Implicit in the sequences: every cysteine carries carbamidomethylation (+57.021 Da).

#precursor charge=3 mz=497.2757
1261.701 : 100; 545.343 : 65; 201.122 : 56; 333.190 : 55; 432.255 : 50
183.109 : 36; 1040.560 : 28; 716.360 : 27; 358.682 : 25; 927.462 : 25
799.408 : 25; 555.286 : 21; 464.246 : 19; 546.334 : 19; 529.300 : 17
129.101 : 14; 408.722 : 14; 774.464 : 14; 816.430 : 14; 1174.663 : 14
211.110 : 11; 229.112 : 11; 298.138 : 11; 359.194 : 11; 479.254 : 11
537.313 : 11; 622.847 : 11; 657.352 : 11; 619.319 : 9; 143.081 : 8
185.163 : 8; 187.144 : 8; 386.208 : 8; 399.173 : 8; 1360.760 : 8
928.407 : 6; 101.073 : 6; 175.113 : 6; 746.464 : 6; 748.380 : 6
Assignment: EVSTRPFQLVTGR, almost certain, 99%
Mods: none; Chemical formula: C65H108N20O20; Calculated mass: 1488.8049 Da; Precursor error: +0.3 ppm; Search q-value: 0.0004; Observed mass: 1488.805 Da; Order not fixed by the main ion series: R5-Q8, T11-R13
Assignments:
  201.122 a2
  211.110 b2-H2O
  298.138 b3-H2O
  333.190 y3
  432.255 y4
  464.246 b8-H2O²⁺
  537.313 y9²⁺
  545.343 y5
  555.286 b5-H2O
  622.847 y11-NH3²⁺
  799.408 b7-H2O
  927.462 b8-H2O
  1040.560 b9-H2O
  1174.663 y10
  1261.701 y11
  1360.760 y12

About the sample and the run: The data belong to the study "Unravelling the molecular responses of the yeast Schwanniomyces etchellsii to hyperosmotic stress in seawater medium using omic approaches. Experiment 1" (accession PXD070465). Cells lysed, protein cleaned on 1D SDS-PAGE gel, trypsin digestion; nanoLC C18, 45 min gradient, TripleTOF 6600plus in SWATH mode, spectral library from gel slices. Recorded for this sample: organism: Schwanniomyces etchellsii; strain: CECT 11406; material: yeast cells. The peptides come from proteins digested with trypsin. Mass spectrometer: TripleTOF 6600+.